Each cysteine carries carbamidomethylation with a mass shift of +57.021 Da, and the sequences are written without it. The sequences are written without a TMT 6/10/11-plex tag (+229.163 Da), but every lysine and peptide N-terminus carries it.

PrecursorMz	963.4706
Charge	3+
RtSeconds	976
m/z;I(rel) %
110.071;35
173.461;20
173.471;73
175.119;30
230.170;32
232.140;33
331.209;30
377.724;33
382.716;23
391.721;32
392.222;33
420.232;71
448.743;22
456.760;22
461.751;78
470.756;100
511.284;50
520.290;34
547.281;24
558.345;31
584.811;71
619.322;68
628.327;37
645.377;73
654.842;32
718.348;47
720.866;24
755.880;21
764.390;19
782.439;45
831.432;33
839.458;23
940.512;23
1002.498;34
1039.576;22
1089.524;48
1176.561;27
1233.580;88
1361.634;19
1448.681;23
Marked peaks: 110.071 imm(H) | 175.119 y1 | 230.170 cleaved tag | 232.140 y2 | 331.209 y3 | 382.716 b6-H2O^2 | 391.721 b6^2 | 420.232 b7^2 | 461.751 b8-H2O^2 | 470.756 b8^2 | 511.284 b9-H2O^2 | 520.290 b9^2 | 547.281 y5 | 558.345 b4 | 584.811 b10^2 | 619.322 b11-H2O^2 | 628.327 b11^2 | 645.377 b5 | 654.842 b12-H2O^2 | 718.348 y7 | 720.866 b13^2 | 764.390 b14^2 | 782.439 b6 | 831.432 y8 | 839.458 b7 | 940.512 b8 | 1002.498 y10 | 1039.576 b9 | 1089.524 y11 | 1176.561 y12 | 1233.580 y13 | 1361.634 y14 | 1448.681 y15
Candidate: GTLGSHGTVESANSQGSSGNLGNSEVGR
Estimated confidence: 99%
PTMs: only the fixed ones | Calculated monoisotopic mass: 2887.3859 Da | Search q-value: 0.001 | Source protein: Ubiquitin-like domain-containing protein (CTHT_0068080, G0SGZ2) | Location: 220-247 | Measured neutral mass: 2887.390 Da

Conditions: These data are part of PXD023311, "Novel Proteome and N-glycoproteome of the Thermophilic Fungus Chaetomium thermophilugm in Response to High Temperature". Sample source (organism): Thermochaetoides thermophila. Recorded for this sample: strain: CGMCC 3.17990; material: mycelium; medium: CCM medium; time: 3 days growth; temperature: 30, 50 and 55 °C mixed in one TMT set; fraction: 4. Proteolysis: trypsin. How were the spectra acquired? On Q Exactive Plus, using HCD.